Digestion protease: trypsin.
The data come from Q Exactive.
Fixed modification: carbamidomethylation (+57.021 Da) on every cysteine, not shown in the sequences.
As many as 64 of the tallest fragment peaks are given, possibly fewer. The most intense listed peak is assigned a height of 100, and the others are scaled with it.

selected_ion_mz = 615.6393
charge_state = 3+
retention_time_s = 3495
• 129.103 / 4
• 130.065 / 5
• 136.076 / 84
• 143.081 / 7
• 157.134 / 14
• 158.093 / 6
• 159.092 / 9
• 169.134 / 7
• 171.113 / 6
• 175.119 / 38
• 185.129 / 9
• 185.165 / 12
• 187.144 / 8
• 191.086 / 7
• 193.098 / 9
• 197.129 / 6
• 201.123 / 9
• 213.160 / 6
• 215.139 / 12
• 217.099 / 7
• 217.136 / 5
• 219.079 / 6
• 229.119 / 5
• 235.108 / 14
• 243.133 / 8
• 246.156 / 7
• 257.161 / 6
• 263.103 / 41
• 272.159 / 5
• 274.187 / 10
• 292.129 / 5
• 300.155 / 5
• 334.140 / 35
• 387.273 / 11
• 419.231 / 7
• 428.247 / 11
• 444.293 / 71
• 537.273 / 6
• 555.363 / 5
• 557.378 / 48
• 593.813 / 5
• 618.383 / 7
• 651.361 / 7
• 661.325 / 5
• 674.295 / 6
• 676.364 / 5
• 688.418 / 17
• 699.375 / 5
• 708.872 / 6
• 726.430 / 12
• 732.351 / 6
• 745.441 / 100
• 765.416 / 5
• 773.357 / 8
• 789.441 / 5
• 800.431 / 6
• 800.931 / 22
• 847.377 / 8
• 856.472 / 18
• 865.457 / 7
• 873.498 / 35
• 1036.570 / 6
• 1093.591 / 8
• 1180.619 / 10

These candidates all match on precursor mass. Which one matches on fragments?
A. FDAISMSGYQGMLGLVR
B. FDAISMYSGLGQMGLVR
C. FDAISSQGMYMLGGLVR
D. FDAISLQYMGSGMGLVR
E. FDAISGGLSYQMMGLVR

Chosen: A (FDAISMSGYQGMLGLVR). How many b and y ions match? 13 for A, 8 for B, 7 for C, 6 for D and 6 for E.

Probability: 0.99
Peak labels: 175.119 [y1], 274.187 [y2], 387.273 [y3], 444.293 [y4], 557.378 [y5], 688.418 [y6], 745.441 [y7], 873.498 [y8], 1036.570 [y9], 1093.591 [y10], 1180.619 [y11], 263.103 [b2], 334.140 [b3], 158.093 [y1-NH3], 257.161 [y2-NH3], 856.472 [y8-NH3], 235.108 [a2], 157.134 [internal AI-CO], 171.113 [internal LG], 185.129 [internal AI], 185.165 [internal LV-CO], 191.086 [internal SM-CO], 201.123 [internal IS], 213.160 [internal LV], 219.079 [internal SM], 272.159 [internal AIS], 292.129 [internal YQ], 300.155 [internal DAI], 136.076 [immonium Y]